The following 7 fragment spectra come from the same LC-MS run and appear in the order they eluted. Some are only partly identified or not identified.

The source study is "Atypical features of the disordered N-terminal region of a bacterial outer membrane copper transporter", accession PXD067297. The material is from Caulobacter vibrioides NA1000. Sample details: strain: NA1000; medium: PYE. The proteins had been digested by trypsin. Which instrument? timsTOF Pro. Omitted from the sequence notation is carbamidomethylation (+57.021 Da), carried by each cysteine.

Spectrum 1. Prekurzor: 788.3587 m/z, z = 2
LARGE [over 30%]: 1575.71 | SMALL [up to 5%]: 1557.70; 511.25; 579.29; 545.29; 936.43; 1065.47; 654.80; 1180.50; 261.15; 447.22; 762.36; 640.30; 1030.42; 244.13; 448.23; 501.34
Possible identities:
  D(-18.01)GLKDESSSEVADNK (confidence 40%)
Labelled peaks:
| m/z | ion |
|---|---|
| 261.15 | y_2 |
| 447.22 | y_4 |
| 762.36 | y_7 |
| 936.43 | y_9 |
| 1065.47 | y_10 |
| 1180.50 | y_11 |
| 654.80 | y_12++ |
| 511.25 | b_5 |
| 640.30 | b_6 |
| 1030.42 | b_10 |
| 244.13 | y_2-NH3 |
| 1575.71 | parent |

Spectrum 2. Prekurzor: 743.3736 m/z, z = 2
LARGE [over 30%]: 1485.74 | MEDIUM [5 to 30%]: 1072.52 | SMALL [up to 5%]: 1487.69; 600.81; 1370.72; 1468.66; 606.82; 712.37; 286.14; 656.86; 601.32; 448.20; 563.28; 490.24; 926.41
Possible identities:
  DAVKPEADAVEVDK (confidence 90%)
Source protein: TonB-dependent outer membrane channel HutA (hutA, A0A0H3CA06); Organism: Caulobacter vibrioides
Labelled peaks:
| m/z | ion |
|---|---|
| 1072.52 | y_10 |
| 600.81 | y_11++ |
| 1370.72 | y_13 |
| 286.14 | b_3 |
| 563.28 | b_11++ |
| 490.24 | b_10-NH3++ |
| 1485.74 | parent |

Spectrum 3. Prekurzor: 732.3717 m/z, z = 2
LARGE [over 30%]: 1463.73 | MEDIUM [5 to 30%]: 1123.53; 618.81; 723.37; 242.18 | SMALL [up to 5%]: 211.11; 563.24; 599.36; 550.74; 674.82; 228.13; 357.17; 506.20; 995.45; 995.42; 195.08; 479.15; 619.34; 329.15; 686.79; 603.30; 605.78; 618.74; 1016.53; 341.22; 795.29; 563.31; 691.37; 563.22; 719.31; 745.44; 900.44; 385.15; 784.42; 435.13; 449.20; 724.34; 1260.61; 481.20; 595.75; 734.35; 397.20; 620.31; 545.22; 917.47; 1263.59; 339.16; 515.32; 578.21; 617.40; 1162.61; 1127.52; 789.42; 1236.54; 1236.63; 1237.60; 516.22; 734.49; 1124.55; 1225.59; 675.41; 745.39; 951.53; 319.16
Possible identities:
  VQLKEFGVDEN(+0.98)GK (confidence 35%)
Labelled peaks:
| m/z | ion |
|---|---|
| 319.16 | y_3 |
| 563.24 | y_5 |
| 719.31 | y_7 |
| 995.42 | y_9 |
| 1123.53 | y_10 |
| 1236.63 | y_11 |
| 618.81 | y_11++ |
| 341.22 | b_3 |
| 745.44 | b_6 |
| 1016.53 | b_9 |
| 1260.61 | b_11 |
| 545.22 | y_5-H2O |
| 211.11 | b_2-NH3 |
| 784.42 | b_7-H2O |
| 723.37 | parent-H2O++ |
| 1463.73 | parent |

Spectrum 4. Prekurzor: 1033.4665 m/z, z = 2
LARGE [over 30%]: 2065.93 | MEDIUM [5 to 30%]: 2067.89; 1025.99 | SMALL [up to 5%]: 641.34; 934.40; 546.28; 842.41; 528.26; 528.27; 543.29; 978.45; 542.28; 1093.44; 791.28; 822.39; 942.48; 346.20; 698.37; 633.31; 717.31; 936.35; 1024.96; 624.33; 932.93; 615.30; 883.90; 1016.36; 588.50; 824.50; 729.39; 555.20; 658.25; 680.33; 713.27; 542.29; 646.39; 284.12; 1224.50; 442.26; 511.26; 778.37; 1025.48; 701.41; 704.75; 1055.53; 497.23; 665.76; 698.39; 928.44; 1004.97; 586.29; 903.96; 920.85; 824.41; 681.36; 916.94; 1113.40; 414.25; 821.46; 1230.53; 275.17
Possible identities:
  VVVN(+0.98)DLGGSMDGSGGSSEAAQK (confidence 85%)
Source protein: Short-chain alcohol dehydrogenase (CCNA_02178, A0A0H3C9R0); Organism: Caulobacter vibrioides
Labelled peaks:
| m/z | ion |
|---|---|
| 275.17 | y_2 |
| 346.20 | y_3 |
| 546.28 | y_5 |
| 633.31 | y_6 |
| 978.45 | y_11 |
| 1224.50 | y_13 |
| 934.40 | y_20++ |
| 528.27 | b_5 |
| 641.34 | b_6 |
| 698.37 | b_7 |
| 842.41 | b_9 |
| 615.30 | y_6-H2O |
| 624.33 | b_6-NH3 |
| 824.41 | b_9-H2O |
| 1024.96 | parent-NH3++ |
| 2065.93 | parent |

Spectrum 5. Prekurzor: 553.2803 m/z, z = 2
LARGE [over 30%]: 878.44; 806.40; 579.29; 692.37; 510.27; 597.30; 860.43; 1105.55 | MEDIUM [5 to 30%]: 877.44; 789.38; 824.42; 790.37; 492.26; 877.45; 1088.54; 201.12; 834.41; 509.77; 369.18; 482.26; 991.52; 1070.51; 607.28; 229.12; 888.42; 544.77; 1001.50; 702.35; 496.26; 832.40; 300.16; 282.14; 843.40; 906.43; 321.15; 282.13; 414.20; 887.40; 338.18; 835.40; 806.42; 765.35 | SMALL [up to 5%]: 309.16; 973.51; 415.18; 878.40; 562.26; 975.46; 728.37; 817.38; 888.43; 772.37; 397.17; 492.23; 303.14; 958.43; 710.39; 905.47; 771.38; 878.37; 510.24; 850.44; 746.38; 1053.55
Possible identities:
  DLANLS(-18.01)ATYR (confidence 60%)
  DLANLSAT(-18.01)YR (confidence 30%)
Too few site-determining ions to place the modification firmly.
Source protein: Vitamin B12 receptor (CCNA_01826, A0A0H3C7I0); Organism: Caulobacter vibrioides
Labelled peaks (top candidate):
| m/z | ion |
|---|---|
| 338.18 | y_2 |
| 510.27 | y_4 |
| 579.29 | y_5 |
| 692.37 | y_6 |
| 806.42 | y_7 |
| 877.45 | y_8 |
| 229.12 | b_2 |
| 300.16 | b_3 |
| 414.20 | b_4 |
| 321.15 | y_2-NH3 |
| 492.26 | y_4-H2O |
| 562.26 | y_5-NH3 |
| 789.38 | y_7-NH3 |
| 860.43 | y_8-NH3 |
| 973.51 | y_9-NH3 |
| 282.14 | b_3-H2O |
| 397.17 | b_4-NH3 |
| 201.12 | a_2 |
| 544.77 | parent-NH3++ |

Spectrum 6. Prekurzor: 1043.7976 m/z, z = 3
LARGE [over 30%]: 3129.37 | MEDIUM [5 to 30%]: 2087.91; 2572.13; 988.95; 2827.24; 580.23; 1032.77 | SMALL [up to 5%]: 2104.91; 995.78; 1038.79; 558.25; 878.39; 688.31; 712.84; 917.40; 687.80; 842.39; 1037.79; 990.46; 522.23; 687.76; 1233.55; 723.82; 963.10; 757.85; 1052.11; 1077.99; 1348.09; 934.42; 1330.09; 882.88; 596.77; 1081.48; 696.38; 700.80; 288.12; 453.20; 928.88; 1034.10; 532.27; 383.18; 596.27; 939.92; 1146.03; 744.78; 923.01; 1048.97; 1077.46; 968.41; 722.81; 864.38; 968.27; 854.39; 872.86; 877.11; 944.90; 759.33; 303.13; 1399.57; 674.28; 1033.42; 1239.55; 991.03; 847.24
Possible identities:
  GSTGPASPDAPAASANPYAGAAAEGDSTGGAFDAK and a sodium ion in place of a proton (+21.982 Da), position not fixed by the fragments (confidence 40%)
Labelled peaks:
| m/z | ion |
|---|---|
| 968.41 | y_10 |
| 878.39 | y_19++ |
| 2572.13 | y_28 |
| 1330.09 | y_29++ |
| 2827.24 | y_31 |
| 995.78 | y_33+++ |
| 303.13 | b_4 |
| 558.25 | b_7 |
| 2104.91 | b_24 |
| 2087.91 | b_24-NH3 |
| 1037.79 | parent-H2O+++ |
| 3129.37 | parent |

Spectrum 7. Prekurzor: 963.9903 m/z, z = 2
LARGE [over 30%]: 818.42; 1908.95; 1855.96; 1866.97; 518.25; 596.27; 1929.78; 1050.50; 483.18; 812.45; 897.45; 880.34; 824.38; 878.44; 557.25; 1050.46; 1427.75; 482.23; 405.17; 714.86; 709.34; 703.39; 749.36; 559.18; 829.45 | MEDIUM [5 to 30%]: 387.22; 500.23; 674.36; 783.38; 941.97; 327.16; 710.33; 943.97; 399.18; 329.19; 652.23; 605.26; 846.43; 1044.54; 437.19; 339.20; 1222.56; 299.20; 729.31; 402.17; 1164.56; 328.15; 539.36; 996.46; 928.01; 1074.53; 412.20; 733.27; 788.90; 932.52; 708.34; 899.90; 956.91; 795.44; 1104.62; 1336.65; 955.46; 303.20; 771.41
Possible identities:
  APETTGGDGPLLDLTDAGVK (confidence 90%)
Source protein: RNA polymerase sigma factor RpoD (rpoD, P52324); Organism: Caulobacter vibrioides
Labelled peaks:
| m/z | ion |
|---|---|
| 303.20 | y_3 |
| 703.39 | y_7 |
| 818.42 | y_8 |
| 1427.75 | y_15 |
| 1855.96 | y_19 |
| 399.18 | b_4 |
| 500.23 | b_5 |
| 557.25 | b_6 |
| 729.31 | b_8 |
| 996.46 | b_11 |
| 482.23 | b_5-H2O |
| 596.27 | b_7-H2O |
| 955.46 | parent-NH3++ |
| 328.15 | internal-PET |